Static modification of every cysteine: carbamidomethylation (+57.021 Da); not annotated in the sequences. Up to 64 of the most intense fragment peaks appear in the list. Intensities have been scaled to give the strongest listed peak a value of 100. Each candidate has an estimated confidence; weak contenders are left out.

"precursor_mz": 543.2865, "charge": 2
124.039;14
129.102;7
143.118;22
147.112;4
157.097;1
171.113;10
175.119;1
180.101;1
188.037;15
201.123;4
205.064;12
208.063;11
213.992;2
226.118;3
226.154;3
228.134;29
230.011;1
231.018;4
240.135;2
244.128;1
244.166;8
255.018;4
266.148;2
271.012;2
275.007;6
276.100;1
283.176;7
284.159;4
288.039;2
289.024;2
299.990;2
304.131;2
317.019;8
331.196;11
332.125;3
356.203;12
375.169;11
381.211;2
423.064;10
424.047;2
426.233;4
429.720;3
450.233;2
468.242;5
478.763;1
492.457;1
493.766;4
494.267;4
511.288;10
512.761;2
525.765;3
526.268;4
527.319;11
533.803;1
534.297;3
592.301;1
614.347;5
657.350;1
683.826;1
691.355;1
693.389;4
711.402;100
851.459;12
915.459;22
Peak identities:
m/z 147.112: y1
m/z 244.166: y2
m/z 331.196: y3
m/z 527.319: y5
m/z 614.347: y6
m/z 711.402: y7
m/z 356.203: y7++
m/z 429.720: y8++
m/z 915.459: y9
m/z 171.113: b2
m/z 228.134: b3
m/z 375.169: b4
m/z 129.102: y1-H2O
m/z 226.154: y2-H2O
m/z 693.389: y7-H2O
m/z 851.459: y9-CH4SO
m/z 143.118: a2
m/z 511.288: parent-CH4SO++
m/z 157.097: internal-VG
m/z 205.064: internal-GM(ox)
m/z 266.148: internal-SPV-H2O
m/z 284.159: internal-SPV
m/z 304.131: internal-VGM(ox)
m/z 332.125: internal-M(ox)PS
m/z 381.211: internal-PSPV
m/z 468.242: internal-PSPVS
Best hit: AVGM(ox)PSPVSPK
Posterior probability: 99%
Calculated mass: 1084.5587 Da
Share of listed intensity explained: 69%
Source protein: AF4/FMR2 family member 4 (AFF4, Q9UHB7)
Residues: 1050-1060
Protein's organism: Homo sapiens
Observed mass: 1084.558 Da
Residues whose order the peaks leave open: A1-V2, P7-V8

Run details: Organism(s): Homo sapiens. Protease for the digest: trypsin. The peptide ions were fragmented by HCD.